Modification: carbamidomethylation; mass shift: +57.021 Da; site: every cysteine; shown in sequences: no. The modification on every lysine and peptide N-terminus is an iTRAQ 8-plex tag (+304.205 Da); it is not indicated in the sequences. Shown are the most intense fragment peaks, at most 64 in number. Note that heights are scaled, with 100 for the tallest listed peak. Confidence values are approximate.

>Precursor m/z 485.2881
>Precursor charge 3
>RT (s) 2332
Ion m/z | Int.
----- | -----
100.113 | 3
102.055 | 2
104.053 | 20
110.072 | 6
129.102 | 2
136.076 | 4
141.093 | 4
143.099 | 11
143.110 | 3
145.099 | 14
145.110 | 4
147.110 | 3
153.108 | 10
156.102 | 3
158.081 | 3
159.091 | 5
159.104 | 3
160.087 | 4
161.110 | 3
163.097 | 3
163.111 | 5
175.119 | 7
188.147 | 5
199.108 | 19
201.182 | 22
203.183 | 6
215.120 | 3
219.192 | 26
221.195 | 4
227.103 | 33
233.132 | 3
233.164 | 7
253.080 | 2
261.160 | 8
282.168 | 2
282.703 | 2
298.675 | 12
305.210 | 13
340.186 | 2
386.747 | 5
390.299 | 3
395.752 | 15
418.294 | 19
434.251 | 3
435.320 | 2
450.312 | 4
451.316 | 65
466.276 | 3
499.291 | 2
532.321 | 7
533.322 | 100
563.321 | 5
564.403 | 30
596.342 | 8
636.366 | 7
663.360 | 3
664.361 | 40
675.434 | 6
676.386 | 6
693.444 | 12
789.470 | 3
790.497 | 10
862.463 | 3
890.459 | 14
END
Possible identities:
  IDMPEIK, near certain
Molecular formula: C51[13C]14H112N14[15N]2O18S
Calculated mass: 1452.8472 Da
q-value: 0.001
Protein: Uncharacterized protein (C7M84_008331, A0A3R7QAY8)
Protein's organism: Penaeus vannamei
Residues whose order the peaks leave open: none
Explained peaks:
- 102.055: imm E
- 104.053: imm M
- 199.108: internal PE-CO
- 227.103: internal PE
- 282.703: y2²⁺
- 305.210: tag ion
- 340.186: internal PEI
- 386.747: y4-H2O²⁺
- 390.299: a1
- 395.752: y4²⁺
- 418.294: b1
- 451.316: y1
- 533.322: b2
- 564.403: y2
- 636.366: a3
- 664.361: b3
- 675.434: y3-H2O
- 693.444: y3
- 790.497: y4
- 862.463: a5
- 890.459: b5

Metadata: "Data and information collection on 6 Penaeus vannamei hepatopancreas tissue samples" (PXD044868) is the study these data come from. Taxon: Penaeus vannamei. Sample details: material: hepatopancreas; treatment: white spot syndrome virus infection; time: 12 h post infection. The protein sample was treated with trypsin for digestion. Tandem mass spectra were obtained on Q Exactive HF.